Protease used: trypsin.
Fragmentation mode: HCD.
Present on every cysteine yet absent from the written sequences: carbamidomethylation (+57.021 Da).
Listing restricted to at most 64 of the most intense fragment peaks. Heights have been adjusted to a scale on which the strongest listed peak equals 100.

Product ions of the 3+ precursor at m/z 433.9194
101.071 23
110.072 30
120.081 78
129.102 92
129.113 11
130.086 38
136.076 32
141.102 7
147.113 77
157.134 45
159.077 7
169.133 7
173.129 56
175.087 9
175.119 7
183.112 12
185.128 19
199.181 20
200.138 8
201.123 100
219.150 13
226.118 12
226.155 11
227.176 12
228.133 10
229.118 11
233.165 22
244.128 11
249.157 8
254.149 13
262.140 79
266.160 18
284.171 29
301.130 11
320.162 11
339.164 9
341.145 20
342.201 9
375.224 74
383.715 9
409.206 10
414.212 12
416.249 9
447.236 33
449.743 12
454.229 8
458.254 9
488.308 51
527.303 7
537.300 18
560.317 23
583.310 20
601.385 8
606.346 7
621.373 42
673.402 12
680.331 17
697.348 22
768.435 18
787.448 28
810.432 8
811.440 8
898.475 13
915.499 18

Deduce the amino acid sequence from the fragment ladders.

A neutral mass of 1298.736 Da follows from the precursor at m/z 433.9194 with charge 3+.

y fragments, read from the C-terminus, starting with one water and one proton (19.018):
y1 147.113: +128.095 = K
y2 284.171: +137.058 = H
y3 447.236: +163.065 = Y
y4 560.317: +113.081 = L/I
y5 673.402: +113.085 = L/I
y6 787.448: +114.046 = N
y7 915.499: +128.051 = Q
Delta (MH+ - last y): 384.24 = residues left unassigned

Result: (384.24 Da)QNLLYHK, incomplete where a mass is shown. Each L may be isoleucine.

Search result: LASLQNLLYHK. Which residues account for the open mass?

LASL accounts for the 384.24 gap (calc. 384.237).
Calculated mass 1298.735 Da; observed 1298.736 Da.

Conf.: 0.99
Peak identities:
  101.071 Q immonium
  110.072 H immonium
  129.102 y1-H2O
  130.086 y1-NH3
  136.076 Y immonium
  147.113 y1
  157.134 a2
  185.128 b2
  254.149 b3-H2O
  266.160 y2-H2O
  284.171 y2
  414.212 internal LYH
  447.236 y3
  449.743 y7-NH3^2+
  458.254 y7^2+
  560.317 y4
  673.402 y5
  787.448 y6
  898.475 y7-NH3
  915.499 y7